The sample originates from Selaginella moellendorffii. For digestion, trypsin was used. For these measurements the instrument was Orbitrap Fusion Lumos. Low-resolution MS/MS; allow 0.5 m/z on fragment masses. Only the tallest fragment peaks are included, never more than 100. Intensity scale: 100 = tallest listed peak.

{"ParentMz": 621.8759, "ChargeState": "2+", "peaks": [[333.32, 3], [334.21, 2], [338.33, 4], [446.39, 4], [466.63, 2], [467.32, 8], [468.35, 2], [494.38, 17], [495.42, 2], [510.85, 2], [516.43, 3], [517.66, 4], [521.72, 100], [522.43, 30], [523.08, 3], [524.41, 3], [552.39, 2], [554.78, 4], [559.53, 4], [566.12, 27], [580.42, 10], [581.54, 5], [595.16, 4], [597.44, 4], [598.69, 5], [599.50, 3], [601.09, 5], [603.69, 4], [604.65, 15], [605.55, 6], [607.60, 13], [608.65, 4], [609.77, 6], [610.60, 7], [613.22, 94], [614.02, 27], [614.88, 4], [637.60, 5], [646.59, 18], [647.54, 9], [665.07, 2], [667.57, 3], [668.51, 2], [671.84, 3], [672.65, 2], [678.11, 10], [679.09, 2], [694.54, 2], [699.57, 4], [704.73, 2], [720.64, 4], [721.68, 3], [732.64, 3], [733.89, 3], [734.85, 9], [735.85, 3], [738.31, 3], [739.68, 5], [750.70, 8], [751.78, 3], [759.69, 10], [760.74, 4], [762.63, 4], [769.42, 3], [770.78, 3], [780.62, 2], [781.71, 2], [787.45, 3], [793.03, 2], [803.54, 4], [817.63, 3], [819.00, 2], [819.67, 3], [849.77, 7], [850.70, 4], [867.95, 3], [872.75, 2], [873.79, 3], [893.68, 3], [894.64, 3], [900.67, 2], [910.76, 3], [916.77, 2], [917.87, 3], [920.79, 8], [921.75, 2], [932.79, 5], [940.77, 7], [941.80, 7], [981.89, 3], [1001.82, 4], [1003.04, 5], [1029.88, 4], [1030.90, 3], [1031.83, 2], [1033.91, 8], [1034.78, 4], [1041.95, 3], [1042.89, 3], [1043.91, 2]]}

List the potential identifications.
QLELISLLASR, probability 0.99

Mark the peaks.
333.32 is y3, 446.39 is y4, 646.59 is y6, 759.69 is y7, 597.44 is b5, 467.32 is b4-NH3, 580.42 is b5-NH3, 613.22 is parent-H2O 2+, 468.35 is b4-NH3 13C, 581.54 is b5-NH3 13C, 647.54 is y6 13C, 760.74 is y7 13C

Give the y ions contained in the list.
y3, y4, y6 and y7.

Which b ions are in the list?
b5.

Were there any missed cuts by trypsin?
There are none.

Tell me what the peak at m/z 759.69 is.
It is y7 at m/z 759.69: the last 7 residues (ISLLASR), charge 1+.